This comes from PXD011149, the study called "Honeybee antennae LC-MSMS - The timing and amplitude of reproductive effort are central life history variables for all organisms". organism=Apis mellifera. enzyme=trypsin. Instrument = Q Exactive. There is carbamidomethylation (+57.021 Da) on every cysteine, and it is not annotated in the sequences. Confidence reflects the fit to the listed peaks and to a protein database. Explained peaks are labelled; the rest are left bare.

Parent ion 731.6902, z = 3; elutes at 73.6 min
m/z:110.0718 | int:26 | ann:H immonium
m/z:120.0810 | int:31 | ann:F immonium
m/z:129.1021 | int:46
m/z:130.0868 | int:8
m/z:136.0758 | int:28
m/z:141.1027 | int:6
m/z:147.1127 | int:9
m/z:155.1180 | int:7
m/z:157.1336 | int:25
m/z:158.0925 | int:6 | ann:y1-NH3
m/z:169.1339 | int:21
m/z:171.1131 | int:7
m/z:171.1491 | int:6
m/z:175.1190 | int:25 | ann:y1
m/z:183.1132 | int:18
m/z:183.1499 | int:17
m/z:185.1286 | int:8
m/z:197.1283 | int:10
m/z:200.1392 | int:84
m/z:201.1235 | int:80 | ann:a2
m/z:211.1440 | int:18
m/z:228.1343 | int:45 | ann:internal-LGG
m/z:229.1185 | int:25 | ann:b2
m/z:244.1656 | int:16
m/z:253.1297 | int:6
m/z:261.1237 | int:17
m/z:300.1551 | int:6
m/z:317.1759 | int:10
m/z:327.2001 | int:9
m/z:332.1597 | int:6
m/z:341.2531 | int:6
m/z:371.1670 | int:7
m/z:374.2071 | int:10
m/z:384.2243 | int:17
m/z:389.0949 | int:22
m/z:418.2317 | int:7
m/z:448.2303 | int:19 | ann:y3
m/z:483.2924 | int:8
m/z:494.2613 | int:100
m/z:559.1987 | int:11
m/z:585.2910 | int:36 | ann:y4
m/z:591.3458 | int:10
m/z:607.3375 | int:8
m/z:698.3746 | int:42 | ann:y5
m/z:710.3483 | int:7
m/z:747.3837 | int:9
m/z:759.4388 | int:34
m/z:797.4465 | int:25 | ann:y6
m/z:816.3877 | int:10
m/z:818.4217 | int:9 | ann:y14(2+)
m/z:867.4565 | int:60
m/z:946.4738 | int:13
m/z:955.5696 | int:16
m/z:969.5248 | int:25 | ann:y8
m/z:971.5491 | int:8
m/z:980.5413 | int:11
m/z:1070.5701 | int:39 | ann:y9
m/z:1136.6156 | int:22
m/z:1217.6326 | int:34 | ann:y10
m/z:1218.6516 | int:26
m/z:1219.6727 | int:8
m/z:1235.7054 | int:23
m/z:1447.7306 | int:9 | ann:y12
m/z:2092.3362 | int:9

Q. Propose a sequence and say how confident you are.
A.
  DLGGQSSTTEFTTAVIHCLR | 0.99

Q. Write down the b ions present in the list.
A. b2.

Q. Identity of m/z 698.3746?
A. The identity of the m/z 698.3746 peak is y5: the last 5 residues (IHCLR), charge 1+.

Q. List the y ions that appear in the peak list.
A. y1, y3, y4, y5, y6, y8, y9, y10, y12 and y14.

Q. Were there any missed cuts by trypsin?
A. There are none.